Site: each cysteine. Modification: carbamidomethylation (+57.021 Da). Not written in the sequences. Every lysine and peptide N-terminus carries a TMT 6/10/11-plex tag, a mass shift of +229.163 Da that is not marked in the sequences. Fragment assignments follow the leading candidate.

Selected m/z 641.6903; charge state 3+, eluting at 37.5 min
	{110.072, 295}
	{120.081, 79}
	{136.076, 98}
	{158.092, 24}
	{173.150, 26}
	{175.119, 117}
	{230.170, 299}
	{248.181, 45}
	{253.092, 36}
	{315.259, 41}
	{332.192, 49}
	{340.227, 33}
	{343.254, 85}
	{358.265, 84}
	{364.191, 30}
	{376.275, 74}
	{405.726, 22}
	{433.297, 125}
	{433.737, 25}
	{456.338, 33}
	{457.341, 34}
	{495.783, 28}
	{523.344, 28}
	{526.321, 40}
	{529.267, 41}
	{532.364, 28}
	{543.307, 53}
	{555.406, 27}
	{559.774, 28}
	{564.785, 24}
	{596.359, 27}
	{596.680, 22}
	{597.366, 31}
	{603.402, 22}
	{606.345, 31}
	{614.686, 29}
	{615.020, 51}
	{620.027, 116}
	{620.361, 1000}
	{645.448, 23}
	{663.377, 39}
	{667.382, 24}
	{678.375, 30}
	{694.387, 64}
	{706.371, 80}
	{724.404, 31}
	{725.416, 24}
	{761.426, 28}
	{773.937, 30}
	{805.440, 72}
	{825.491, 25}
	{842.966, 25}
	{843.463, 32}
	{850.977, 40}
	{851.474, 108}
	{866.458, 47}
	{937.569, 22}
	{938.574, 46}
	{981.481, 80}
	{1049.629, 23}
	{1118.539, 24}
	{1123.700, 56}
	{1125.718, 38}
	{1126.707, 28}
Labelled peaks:
ion	m/z
y1	175.119
y3²⁺	340.227
y6	1049.629
y8²⁺	667.382
y9²⁺	724.404
y10²⁺	773.937
b4²⁺	364.191
y1-NH3	158.092
b3-CH4SO	526.321
b4-CH4SO	663.377
precursor-CH4SO³⁺	620.361
Imm-H	110.072
Imm-F	120.081
intact tag	230.170
Candidate: M(+15.99)VNHFLQEFKR
Confidence: 0.98
Close rivals: nothing close
Modifications: oxidation on M1 | Elemental formula: C82[13C]8H141N21[15N]2O21S | Calculated mass: 1922.0602 Da | Precursor mass error: -5.8 ppm | Intensity explained: 48% | Protein match: Heat shock 70 kDa protein cognate 4 (HSP70, B5AMI7) | Measured neutral mass: 1922.049 Da

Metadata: Taxonomy: Eriocheir sinensis. Sample details: material: androgenic gland. The enzyme used for digestion was trypsin. The instrument was Q Exactive HF, and the fragmentation method was HCD.